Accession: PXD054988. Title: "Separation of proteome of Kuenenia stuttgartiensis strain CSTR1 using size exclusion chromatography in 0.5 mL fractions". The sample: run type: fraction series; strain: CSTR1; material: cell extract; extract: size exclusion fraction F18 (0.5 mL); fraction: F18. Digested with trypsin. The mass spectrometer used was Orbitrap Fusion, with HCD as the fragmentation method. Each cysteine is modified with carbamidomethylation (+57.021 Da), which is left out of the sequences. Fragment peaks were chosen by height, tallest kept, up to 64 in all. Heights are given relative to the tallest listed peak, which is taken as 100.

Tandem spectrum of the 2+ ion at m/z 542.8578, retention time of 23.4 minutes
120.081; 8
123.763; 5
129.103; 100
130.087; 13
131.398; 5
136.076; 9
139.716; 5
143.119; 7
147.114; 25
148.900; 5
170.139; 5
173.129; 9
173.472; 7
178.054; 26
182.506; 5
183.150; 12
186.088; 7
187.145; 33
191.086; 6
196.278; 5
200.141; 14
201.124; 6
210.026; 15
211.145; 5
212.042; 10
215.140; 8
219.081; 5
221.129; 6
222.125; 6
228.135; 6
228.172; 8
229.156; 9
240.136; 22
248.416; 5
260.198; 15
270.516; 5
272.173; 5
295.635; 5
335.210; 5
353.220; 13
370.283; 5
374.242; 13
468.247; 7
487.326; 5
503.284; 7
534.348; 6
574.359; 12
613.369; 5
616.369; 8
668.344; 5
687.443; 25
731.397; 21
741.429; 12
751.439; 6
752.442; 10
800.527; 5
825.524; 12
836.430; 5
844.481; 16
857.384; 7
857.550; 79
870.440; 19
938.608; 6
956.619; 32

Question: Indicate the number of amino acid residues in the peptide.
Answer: Its length is 10 residues.

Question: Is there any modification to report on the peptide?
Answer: Modifications to report: none.

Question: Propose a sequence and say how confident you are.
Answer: KVGILSINIK - near certain, 99%

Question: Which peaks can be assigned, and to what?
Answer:
ion	m/z
y1-H2O	129.10
y8	857.55
y9	956.62
y6	687.44
y1	147.11
y2	260.20
y1-NH3	130.09
y3	374.24
b8	825.52
y5	574.36
b2	228.17
p-NH3(2+)	534.35
b9	938.61
y7	800.53
y4	487.33
b2-NH3	211.15

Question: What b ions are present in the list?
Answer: b2, b8 and b9.